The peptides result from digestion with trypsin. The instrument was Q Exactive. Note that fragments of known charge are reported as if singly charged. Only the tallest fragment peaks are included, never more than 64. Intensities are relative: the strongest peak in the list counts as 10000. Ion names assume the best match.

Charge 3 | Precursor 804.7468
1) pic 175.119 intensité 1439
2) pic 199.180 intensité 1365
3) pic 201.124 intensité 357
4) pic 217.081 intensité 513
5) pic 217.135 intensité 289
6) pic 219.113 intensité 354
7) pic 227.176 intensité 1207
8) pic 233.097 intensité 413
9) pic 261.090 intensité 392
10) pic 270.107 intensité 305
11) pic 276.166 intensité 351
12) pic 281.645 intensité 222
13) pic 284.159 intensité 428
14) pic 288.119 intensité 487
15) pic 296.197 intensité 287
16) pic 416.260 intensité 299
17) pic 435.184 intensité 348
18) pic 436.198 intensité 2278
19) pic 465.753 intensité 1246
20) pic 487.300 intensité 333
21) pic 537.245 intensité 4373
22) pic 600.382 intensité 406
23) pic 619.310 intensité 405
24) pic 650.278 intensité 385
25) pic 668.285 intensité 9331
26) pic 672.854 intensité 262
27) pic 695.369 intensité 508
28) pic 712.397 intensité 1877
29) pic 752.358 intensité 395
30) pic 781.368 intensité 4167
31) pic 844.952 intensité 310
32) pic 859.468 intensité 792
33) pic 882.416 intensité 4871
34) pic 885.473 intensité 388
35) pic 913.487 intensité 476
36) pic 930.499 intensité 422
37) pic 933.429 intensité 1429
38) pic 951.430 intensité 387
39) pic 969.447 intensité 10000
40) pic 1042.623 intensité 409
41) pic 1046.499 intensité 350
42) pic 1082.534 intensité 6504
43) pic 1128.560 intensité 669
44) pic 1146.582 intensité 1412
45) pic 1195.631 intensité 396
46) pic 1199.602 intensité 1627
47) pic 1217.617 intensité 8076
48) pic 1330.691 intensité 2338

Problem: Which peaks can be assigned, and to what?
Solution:
175.119  y1
199.180  a2
201.124  int. LS
217.081  int. TD
219.113  int. FA
227.176  b2
233.097  int. MT
270.107  int. ATD-18
276.166  y2
288.119  int. ATD
296.197  b3-18
435.184  int. FATD
436.198  y3
537.245  y4
650.278  y5-18
668.285  y5
695.369  b7-17
712.397  b7
781.368  y6
859.468  b8
882.416  y7
913.487  b9-17
930.499  b9
951.430  y8-18
969.447  y8
1082.534  y9
1128.560  b11-18
1146.582  b11
1199.602  b12-18
1217.617  b12
1330.691  b13

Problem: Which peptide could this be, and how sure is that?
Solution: LLSQGNVFATDAIISTLMTC[Carbamidomethyl]TR - confident

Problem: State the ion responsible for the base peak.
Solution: The signal at m/z 969.447 corresponds to y8, namely the last 8 residues (STLMTCTR), charge 1+.

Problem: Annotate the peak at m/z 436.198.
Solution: That peak, m/z 436.198, is y3: the last 3 residues (CTR), charge 1+.